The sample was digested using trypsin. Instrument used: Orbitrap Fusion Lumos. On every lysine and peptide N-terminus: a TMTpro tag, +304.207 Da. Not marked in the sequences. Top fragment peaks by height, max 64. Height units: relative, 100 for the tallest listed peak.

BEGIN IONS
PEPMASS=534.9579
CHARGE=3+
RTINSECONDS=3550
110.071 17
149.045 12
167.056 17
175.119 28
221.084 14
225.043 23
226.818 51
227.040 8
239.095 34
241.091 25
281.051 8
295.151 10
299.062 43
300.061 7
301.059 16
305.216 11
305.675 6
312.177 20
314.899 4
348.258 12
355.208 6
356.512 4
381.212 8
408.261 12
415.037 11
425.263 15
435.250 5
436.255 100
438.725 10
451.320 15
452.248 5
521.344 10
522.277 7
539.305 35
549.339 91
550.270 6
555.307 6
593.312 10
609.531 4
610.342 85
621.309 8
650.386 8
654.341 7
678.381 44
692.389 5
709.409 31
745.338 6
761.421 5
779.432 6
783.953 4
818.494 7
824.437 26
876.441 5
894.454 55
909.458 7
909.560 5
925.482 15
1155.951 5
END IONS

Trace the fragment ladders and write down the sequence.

At charge 3+, a precursor m/z of 534.9579 gives a neutral mass of 1601.852 Da.

Starting from water plus a proton (19.018), the y series reads from the C-terminus:
y1 175.119: +156.101 = R
y2 312.177: +137.058 = H
y3 425.263: +113.086 = L/I
y4 539.305: +114.042 = N
y5 610.342: +71.037 = A
y6 709.409: +99.067 = V
y7 824.437: +115.028 = D
y8 925.482: +101.045 = T
The last y ion falls 677.38 short of MH+, which corresponds to a gap of unknown composition

We read the b series from the N-terminus, starting from a proton (1.007):
b1 436.255: +435.248 = M with the terminal +304.21
b2 549.339: +113.084 = L/I
b3 678.381: +129.042 = E
b4 779.432: +101.051 = T
b5 894.454: +115.022 = D

The assignment is MLETDVANLHR, and calculation gives its mass as 1601.852 Da. Caveat: nothing in these steps tells L from I.

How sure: very high, 99%
Peak assignments:
| m/z | ion |
|---|---|
| 110.071 | H immonium |
| 175.119 | y1 |
| 295.151 | y2-NH3 |
| 305.216 | intact tag |
| 305.675 | y5 2+ |
| 312.177 | y2 |
| 355.208 | y6 2+ |
| 408.261 | a1 |
| 425.263 | y3 |
| 436.255 | b1 |
| 521.344 | a2 |
| 522.277 | y4-NH3 |
| 539.305 | y4 |
| 549.339 | b2 |
| 593.312 | y5-NH3 |
| 610.342 | y5 |
| 650.386 | a3 |
| 678.381 | b3 |
| 692.389 | y6-NH3 |
| 709.409 | y6 |
| 761.421 | b4-H2O |
| 779.432 | b4 |
| 824.437 | y7 |
| 876.441 | b5-H2O |
| 894.454 | b5 |
| 925.482 | y8 |